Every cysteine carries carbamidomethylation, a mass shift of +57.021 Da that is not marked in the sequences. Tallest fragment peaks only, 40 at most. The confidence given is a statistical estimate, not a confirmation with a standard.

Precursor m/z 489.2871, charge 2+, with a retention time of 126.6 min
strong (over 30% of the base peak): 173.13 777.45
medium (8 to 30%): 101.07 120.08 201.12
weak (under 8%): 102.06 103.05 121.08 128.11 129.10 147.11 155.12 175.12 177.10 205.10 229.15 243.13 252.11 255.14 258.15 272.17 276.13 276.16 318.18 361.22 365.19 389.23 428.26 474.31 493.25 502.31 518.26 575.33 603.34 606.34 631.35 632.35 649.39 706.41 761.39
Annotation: 147.11 (y1 +K) | 276.16 (y2 +E) | 649.39 (y5 +FLL) | 706.41 (y6 +G) | 777.45 (y7 +A) | 389.23 (y7++) | 201.12 (b2 +TV) | 129.10 (y1-H2O) | 258.15 (y2-H2O) | 173.13 (a2) | 177.10 (int. GF-CO) | 205.10 (int. GF) | 243.13 (int. LE) | 318.18 (int. GFL) | 102.06 (imm E) | 120.08 (imm F)
Ranking:
#1 TVAGFLLEK | very high, 99%
Error: +0.3 ppm
Backbone bonds with an ion: 5 of 8
Protein match: Phosphoglycerate kinase (LOC112281452, A9TC11)
Observed mass: 976.560 Da
Stretches of unproven order: T1-V2, F5-L7

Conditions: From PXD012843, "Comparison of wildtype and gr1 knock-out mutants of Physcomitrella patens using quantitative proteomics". The sample material stems from Physcomitrium patens. Protease: trypsin. Recorded with HCD fragmentation (instrument: Q Exactive).